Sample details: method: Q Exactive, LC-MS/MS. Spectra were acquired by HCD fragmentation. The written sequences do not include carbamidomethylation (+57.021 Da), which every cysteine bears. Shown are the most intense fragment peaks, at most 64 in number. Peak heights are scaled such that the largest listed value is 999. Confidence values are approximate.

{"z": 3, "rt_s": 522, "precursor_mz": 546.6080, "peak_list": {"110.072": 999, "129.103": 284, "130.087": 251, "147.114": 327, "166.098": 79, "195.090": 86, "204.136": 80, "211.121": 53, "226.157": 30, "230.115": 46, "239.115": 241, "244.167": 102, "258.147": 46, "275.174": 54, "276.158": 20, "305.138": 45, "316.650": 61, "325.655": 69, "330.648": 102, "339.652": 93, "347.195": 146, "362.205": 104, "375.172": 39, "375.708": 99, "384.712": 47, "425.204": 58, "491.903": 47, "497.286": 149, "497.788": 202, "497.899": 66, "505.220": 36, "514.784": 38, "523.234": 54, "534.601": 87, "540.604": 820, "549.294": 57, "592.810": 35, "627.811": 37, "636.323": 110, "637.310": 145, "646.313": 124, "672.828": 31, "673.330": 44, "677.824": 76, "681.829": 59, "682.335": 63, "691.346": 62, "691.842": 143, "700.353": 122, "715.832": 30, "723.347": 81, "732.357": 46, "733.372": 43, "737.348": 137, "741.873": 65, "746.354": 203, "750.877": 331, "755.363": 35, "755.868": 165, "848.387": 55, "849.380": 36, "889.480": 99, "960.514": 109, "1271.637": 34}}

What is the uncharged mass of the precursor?
1636.802 Da, which is the difference m/z − 1.00728 multiplied by 3.

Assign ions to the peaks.
110.072 immonium H; 129.103 y1-H2O; 130.087 y1-NH3; 147.114 y1; 211.121 a2; 230.115 TQ internal; 239.115 b2; 258.147 y2-H2O; 276.158 y2; 330.648 b6-H2O^2; 339.652 b6^2; 347.195 y3; 375.172 b7^2; 540.604 precursor-H2O^3; 549.294 y10^2; 592.810 y11^2; 627.811 y12-NH3^2; 636.323 y12^2; 637.310 b12-H2O^2; 646.313 b12^2; 672.828 b13-H2O^2; 673.330 b13-H2O^2 iso1; 681.829 b13^2; 682.335 b13^2 iso1; 691.346 y13-H2O^2; 691.842 y13-NH3^2; 700.353 y13^2; 737.348 b14-H2O^2; 741.873 y14-H2O^2; 746.354 b14^2; 750.877 y14^2; 889.480 y8; 960.514 y9; 1271.637 y12

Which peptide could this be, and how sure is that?
1) HTQSSHASLRADAEK (very strong)

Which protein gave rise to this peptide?
Ribosome-binding protein 1 (RRBP1, Q9P2E9), residues 893 to 907.

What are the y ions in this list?
y1, y2, y3, y8, y9, y10, y11, y12, y13 and y14.

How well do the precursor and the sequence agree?
Taking 546.6045 as the calculated m/z, the error equals +6.4 ppm.

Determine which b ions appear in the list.
b2, b6, b7, b12, b13 and b14.